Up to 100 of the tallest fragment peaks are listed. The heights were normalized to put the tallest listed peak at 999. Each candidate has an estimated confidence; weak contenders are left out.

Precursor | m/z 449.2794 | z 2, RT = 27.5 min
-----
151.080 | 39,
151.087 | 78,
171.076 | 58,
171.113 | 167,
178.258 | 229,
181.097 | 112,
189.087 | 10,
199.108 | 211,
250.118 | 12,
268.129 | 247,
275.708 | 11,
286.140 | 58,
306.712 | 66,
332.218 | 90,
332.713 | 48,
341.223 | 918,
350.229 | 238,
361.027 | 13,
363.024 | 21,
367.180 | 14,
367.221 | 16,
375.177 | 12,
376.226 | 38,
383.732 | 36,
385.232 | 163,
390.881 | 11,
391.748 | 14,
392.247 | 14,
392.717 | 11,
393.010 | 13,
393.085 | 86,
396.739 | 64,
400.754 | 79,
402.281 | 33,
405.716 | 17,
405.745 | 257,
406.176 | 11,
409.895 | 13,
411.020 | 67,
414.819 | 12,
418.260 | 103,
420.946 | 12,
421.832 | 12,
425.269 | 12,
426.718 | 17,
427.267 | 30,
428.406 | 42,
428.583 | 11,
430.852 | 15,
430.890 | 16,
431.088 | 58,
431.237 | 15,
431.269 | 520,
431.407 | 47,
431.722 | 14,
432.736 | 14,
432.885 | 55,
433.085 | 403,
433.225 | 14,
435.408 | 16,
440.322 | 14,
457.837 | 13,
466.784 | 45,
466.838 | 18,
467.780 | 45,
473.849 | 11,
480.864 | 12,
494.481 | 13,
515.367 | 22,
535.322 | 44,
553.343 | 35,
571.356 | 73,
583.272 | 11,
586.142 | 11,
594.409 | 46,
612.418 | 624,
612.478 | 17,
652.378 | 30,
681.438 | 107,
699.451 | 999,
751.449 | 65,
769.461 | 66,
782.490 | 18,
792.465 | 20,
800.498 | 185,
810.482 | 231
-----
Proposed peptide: PTSPIRVK
Posterior probability: 0.99
Could also be: nothing close
PTMs: none
Chemical formula: C40H72N12O11
Theoretical neutral mass: 896.5444 Da
Mass error: -0.1 ppm
Cleavages seen: 7 of 7
Species: Homo sapiens
Precursor neutral mass: 896.544 Da
Residues whose order the peaks leave open: none
Marked peaks:
internal-TS-H2O: 171.076
a2+: 171.113
b2-H2O+: 181.097
internal-TS: 189.087
b2+: 199.108
b3-H2O+: 268.129
b3+: 286.140
y5++: 306.712
y6-H2O++: 341.223
y6++: 350.229
b7-H2O++: 367.221
b7++: 376.226
y7-H2O++: 391.748
y7-H2O++ isotope: 392.247
y7++: 400.754
y3+: 402.281
y4+: 515.367
y5+: 612.418
b6+: 652.378
y6-H2O+: 681.438
y6+: 699.451
b7+: 751.449
y7-H2O+: 782.490
y7+: 800.498

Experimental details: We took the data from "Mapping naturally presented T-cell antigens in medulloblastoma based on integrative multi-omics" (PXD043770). Source organism: Homo sapiens. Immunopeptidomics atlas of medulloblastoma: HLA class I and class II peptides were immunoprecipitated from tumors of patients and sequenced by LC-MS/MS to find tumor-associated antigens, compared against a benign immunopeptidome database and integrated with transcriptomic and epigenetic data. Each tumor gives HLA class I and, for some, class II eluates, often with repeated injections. The sample: material: brain tumor tissue; clinical group: medulloblastoma; extract: HLA class I immunoprecipitation (W6/32). Undigested sample; no protease applied. MS instrument: Orbitrap Fusion Lumos | fragmentation: CID.